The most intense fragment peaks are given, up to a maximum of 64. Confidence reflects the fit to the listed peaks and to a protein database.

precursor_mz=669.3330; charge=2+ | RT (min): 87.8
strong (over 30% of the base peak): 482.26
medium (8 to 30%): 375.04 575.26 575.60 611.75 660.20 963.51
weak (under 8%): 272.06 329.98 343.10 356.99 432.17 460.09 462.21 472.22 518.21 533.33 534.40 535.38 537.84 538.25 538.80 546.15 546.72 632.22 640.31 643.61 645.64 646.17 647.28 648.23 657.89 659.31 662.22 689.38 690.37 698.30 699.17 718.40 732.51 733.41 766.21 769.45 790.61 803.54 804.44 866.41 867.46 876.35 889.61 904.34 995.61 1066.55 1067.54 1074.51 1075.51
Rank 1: GMWPPEPAEARP
Match confidence: firm
Chemical formula: C60H88N16O17S
Precursor mass error: +20.9 ppm
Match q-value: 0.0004
Source protein: Carboxymuconolactone decarboxylase (dsmv_2690, S7TQD7)
Species: Desulfococcus multivorans
Order not fixed by the main ion series: G1-M2, P4-E6, P7-E9
Fragment matches:
m/z 272.06: y2+
m/z 343.10: y3+
m/z 375.04: b3+
m/z 482.26: y9++
m/z 575.26: y10++
m/z 611.75: b11++
m/z 640.31: y6+
m/z 660.20: precursor-H2O++
m/z 698.30: b6+
m/z 963.51: y9+
m/z 1066.55: b10+
m/z 1067.54: b10+ iso1

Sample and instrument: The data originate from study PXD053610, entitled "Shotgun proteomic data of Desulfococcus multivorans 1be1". Species sampled: Desulfococcus multivorans DSM 2059. Experimental condition: strain: 1be1 (DSM 2059); material: cells; extract: whole-cell lysate, tryptic digest (soluble proteins, shotgun). Digestion protease: trypsin. The experiment used Bruker Daltonics amaZon series as its mass spectrometer. Fragments were measured at unit resolution, so match them within 0.5 m/z.